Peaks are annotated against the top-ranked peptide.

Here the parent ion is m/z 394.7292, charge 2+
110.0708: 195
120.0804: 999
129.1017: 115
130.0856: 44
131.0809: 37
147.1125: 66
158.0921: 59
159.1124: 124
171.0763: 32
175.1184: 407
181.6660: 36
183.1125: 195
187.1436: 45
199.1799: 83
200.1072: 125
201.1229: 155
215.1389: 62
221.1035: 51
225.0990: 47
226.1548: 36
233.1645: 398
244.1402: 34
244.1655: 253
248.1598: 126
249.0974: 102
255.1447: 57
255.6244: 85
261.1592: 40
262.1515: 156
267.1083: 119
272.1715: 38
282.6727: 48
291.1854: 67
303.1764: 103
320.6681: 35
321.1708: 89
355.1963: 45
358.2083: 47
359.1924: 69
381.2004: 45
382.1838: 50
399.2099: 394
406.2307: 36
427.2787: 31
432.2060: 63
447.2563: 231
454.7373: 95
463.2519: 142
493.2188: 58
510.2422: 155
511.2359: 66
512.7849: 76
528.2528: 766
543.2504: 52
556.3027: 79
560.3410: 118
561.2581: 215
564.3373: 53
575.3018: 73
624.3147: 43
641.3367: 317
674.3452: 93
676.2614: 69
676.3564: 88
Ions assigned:
y1 +K 147.1125
y2 +T 248.1598
y4 +AQ 447.2563
y5 +I 560.3410
y1-H2O 129.1017
y1-NH3 130.0856
y3-H2O 358.2083
y3-NH3 359.1924
a2 201.1229
Likeliest peptide: EVIAQTK
Certainty: 90%
Theoretical neutral mass: 787.4440 Da
Precursor mass error: -0.2 ppm
Matched intensity: 12%
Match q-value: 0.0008
Protein's organism: Mycobacterium tuberculosis
Measured neutral mass: 787.444 Da
Order taken from the database: E1-V2, A4-Q5

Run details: The sample is from Mycobacterium tuberculosis H37Rv. Digestion was done with trypsin. Instrument: Orbitrap Eclipse.